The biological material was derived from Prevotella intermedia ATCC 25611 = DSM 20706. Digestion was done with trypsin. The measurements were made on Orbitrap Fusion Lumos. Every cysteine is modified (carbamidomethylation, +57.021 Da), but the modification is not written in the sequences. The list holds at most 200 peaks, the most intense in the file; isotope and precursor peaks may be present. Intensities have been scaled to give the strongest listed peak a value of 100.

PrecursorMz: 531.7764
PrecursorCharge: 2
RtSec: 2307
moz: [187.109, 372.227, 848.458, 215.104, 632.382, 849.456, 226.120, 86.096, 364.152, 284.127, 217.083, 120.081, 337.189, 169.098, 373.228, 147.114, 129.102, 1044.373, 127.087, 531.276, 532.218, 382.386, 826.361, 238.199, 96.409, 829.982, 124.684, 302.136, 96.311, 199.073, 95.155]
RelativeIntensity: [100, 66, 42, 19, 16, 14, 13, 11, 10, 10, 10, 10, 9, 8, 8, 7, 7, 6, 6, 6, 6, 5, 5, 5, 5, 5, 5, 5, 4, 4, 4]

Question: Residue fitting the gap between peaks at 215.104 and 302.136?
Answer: The gap is 87.032, which matches serine (S), residue mass 87.032.

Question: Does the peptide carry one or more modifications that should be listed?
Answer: No reportable modification.

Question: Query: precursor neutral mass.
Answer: 1061.538 Da = 2 × (m/z − 1.00728).

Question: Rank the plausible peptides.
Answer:
  DVSEFLPQK (0.99)

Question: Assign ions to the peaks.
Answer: y(1) +K at 147.114; y(3) +PQ at 372.227; y(5) +FL at 632.382; y(7) +SE at 848.458; b(2) +DV at 215.104; b(3) +S at 302.136; y(1)-H2O at 129.102; b(3)-H2O at 284.127; a(2) at 187.109; internal SE-H2O at 199.073; internal SE at 217.083; internal PQ at 226.120; internal SEF at 364.152; L/I immonium at 86.096; F immonium at 120.081; y(3) 13C at 373.228; y(7) 13C at 849.456

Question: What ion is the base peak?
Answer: Peak at m/z 187.109, assigned a(2): the first 2 residues (DV), charge 1+, minus CO.

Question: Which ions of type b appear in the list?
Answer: b2 and b3.